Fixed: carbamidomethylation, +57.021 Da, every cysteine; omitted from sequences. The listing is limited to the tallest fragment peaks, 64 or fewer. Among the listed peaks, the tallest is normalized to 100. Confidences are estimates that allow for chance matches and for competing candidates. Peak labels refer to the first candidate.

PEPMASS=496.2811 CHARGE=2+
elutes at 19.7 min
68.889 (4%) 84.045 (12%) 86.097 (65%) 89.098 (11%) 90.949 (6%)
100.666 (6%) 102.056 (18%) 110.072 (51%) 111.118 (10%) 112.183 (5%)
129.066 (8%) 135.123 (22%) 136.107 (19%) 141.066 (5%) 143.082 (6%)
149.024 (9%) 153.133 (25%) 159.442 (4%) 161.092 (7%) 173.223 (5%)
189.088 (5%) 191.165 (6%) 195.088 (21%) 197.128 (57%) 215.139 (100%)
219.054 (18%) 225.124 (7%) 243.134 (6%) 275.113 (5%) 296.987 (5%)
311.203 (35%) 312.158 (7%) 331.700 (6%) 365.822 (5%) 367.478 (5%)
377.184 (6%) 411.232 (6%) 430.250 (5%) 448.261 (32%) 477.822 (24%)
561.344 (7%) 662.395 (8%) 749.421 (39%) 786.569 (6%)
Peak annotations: 153.133 y1 | 311.203 y3 | 448.261 y4 | 561.344 y5 | 662.395 y6 | 331.700 y6²⁺ | 749.421 y7 | 243.134 b2 | 135.123 y1-H2O | 136.107 y1-NH3 | 430.250 y4-H2O | 225.124 b2-H2O | 312.158 b3-H2O | 102.056 a1 | 215.139 a2 | 161.092 internal ST-CO | 189.088 internal ST | 195.088 internal HG | 84.045 E-H2O immonium | 86.097 L/I immonium | 110.072 H immonium
Possible sequences:
* ELSTLHGTK[+6.0201] (0.99)
Modified residues: a heavy SILAC label on K9
Precursor mass error: +3.5 ppm
Matched intensity: 69%
Backbone bonds with an ion: 6 of 8
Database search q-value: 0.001
Protein's organism: Mus musculus
Residues whose order the peaks leave open: E1-L2, G7-T8

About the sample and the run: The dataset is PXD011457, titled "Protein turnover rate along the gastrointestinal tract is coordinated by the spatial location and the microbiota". Sample from Mus musculus. Proteins were cut into peptides with trypsin. Fragmentation was done with HCD.